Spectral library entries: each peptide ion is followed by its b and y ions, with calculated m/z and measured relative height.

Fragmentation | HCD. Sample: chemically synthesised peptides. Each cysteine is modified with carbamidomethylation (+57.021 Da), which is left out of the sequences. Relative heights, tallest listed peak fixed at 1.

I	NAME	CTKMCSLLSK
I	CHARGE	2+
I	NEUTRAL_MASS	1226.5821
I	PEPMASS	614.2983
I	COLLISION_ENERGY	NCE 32
# m/z (Th),RelativeIntensity,Annotation
147.113,0.400,y1
234.145,1.000,y2
262.086,0.230,b2
347.229,0.260,y3
384.646,0.070,b6++
390.181,0.090,b3
441.188,0.060,b7++
460.313,0.060,y4
483.759,0.240,y8++
521.221,0.110,b4
534.283,0.160,y9++
541.246,0.020,b9++
547.345,0.110,y5
681.252,0.050,b5
707.376,0.320,y6
768.284,0.140,b6
838.416,0.530,y7
881.368,0.260,b7
966.511,0.390,y8
994.452,0.140,b8
1067.559,0.070,y9
1081.484,0.040,b9

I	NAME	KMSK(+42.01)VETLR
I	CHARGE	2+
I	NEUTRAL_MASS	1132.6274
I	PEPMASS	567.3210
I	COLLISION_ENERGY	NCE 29
# m/z (Th),RelativeIntensity,Annotation
175.119,0.130,y1
260.143,0.090,b2
288.203,0.020,y2
347.175,0.010,b3
389.251,0.090,y3
437.753,0.020,y7++
503.273,0.050,y8++
517.280,0.030,b4
518.293,0.150,y4
616.349,0.030,b5
617.362,0.210,y5
745.391,0.040,b6
787.467,0.110,y6
846.439,0.030,b7
874.499,1.000,y7
959.523,0.030,b8
1005.540,0.780,y8

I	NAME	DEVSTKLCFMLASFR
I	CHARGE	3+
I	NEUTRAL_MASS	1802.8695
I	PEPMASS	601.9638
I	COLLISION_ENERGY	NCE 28
# m/z (Th),RelativeIntensity,Annotation
175.119,0.030,y1
245.077,0.870,b2
297.174,0.030,y5++
322.187,0.030,y2
344.145,0.110,b3
409.219,0.180,y3
431.177,0.020,b4
467.221,0.020,b8++
480.257,0.470,y4
593.341,0.480,y5
636.833,0.130,y10++
687.357,0.200,y11++
724.381,0.200,y6
730.873,1.000,y12++
773.404,0.020,b7
780.407,0.860,y13++
871.449,0.150,y7
933.435,0.060,b8
1031.480,0.200,y8
1080.503,0.110,b9
1144.564,0.160,y9
1211.543,0.040,b10

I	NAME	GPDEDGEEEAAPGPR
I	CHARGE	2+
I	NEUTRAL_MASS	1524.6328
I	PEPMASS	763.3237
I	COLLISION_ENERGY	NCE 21
# m/z (Th),RelativeIntensity,Annotation
155.081,0.040,b2
175.119,0.010,y1
270.108,0.120,b3
272.172,0.020,y2
329.193,0.050,y3
399.151,0.140,b4
426.246,1.000,y4
497.283,0.380,y5
514.178,0.270,b5
568.320,0.210,y6
571.199,0.030,b6
628.773,0.020,y12++
686.287,0.020,y13++
697.363,0.190,y7
700.242,0.140,b7
734.813,0.060,y14++
826.405,0.250,y8
829.285,0.090,b8
955.448,0.070,y9
958.327,0.080,b9
1012.469,0.250,y10
1029.364,0.170,b10
1100.401,0.410,b11
1127.496,0.190,y11
1197.454,0.020,b12
1256.539,0.060,y12
1371.566,0.050,y13

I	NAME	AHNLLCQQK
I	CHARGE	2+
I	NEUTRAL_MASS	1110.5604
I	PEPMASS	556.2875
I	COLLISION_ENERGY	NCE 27
# m/z (Th),RelativeIntensity,Annotation
147.113,0.060,y1
209.103,1.000,b2
275.171,0.040,y2
323.146,0.220,b3
403.230,0.050,y3
419.205,0.020,b7++
436.230,0.160,b4
520.769,0.470,y8++
549.314,0.130,b5
563.261,0.230,y4
676.345,0.240,y5
709.345,0.060,b6
789.429,0.260,y6
837.404,0.050,b7
903.472,1.000,y7
965.462,0.060,b8

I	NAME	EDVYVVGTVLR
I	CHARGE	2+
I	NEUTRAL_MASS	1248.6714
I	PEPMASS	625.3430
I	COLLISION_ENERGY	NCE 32
# m/z (Th),RelativeIntensity,Annotation
175.119,0.150,y1
245.077,0.540,b2
288.203,0.050,y2
344.145,0.410,b3
387.271,0.040,y3
488.319,0.080,y4
507.209,0.150,b4
545.341,0.740,y5
606.277,0.080,b5
644.409,1.000,y6
705.345,0.020,b6
743.477,0.610,y7
906.541,0.540,y8
1005.609,0.060,y9